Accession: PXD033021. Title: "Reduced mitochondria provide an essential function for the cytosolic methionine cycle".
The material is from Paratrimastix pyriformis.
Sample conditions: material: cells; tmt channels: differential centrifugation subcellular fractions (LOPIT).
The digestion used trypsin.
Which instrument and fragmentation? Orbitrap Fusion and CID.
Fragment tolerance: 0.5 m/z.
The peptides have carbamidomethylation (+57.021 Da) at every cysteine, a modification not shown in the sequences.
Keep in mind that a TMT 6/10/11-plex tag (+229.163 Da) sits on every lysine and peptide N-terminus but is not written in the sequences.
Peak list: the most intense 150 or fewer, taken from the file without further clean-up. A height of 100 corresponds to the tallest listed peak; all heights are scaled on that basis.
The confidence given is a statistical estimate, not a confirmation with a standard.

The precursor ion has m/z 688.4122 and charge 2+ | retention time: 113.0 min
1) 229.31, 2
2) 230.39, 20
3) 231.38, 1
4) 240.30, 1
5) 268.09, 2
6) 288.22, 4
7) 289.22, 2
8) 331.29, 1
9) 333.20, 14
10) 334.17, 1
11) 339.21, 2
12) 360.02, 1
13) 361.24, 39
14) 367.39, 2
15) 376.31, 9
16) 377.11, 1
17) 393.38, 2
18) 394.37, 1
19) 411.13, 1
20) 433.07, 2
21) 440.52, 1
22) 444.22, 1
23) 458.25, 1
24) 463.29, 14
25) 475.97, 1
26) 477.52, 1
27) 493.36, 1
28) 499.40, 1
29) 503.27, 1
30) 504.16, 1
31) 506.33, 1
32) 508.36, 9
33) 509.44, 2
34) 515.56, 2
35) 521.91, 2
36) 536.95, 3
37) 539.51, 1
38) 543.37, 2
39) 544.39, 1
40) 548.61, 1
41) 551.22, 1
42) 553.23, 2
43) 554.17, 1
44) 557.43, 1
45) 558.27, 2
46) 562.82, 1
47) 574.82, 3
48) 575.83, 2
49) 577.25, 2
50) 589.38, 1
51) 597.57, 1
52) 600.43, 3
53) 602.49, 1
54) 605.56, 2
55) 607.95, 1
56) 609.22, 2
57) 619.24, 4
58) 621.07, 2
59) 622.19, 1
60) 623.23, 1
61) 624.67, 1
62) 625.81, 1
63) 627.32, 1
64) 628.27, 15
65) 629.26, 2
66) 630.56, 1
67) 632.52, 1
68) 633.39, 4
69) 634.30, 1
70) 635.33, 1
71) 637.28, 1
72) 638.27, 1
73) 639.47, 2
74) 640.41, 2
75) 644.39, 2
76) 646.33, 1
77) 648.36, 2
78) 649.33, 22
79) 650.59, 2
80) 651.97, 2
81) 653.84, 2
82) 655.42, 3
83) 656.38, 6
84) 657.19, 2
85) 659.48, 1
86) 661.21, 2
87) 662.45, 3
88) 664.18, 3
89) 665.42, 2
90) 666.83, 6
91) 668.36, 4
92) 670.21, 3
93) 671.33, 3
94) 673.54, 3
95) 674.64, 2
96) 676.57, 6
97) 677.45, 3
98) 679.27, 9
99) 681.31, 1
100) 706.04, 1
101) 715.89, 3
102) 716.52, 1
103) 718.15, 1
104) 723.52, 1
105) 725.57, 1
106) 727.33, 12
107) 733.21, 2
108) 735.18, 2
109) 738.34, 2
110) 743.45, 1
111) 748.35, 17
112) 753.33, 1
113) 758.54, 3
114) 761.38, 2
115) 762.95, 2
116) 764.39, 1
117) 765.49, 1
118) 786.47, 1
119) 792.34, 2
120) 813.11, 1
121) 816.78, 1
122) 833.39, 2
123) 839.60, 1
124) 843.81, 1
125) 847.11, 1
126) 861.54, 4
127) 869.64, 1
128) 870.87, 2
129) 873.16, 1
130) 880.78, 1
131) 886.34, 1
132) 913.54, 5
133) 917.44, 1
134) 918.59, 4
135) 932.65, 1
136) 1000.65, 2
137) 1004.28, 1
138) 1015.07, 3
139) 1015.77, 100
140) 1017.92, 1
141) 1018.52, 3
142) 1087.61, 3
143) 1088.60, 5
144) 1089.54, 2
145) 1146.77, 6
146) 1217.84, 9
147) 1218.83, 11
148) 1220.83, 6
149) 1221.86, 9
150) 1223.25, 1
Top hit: MPGIVWSK
Confidence: 99%
Calculated monoisotopic mass: 1374.8099 Da; Precursor mass error: -0.1 ppm; Share of listed intensity explained: 49%; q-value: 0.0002; Protein: Uncharacterized protein (PAPYR_10355, A0ABQ8UAC9); Residues: 1-8; Observed mass: 1374.810 Da; Order not shown by the fragments: none
Peak annotations: 376.31 y1, 463.29 y2, 649.33 y3, 748.35 y4, 861.54 y5, 918.59 y6, 1015.77 y7, 508.36 y7^2+, 361.24 b1, 628.27 b4, 727.33 b5, 913.54 b6, 1000.65 b7, 333.20 a1, 679.27 parent-H2O^2+, 377.11 y1 isotope, 629.26 b4 isotope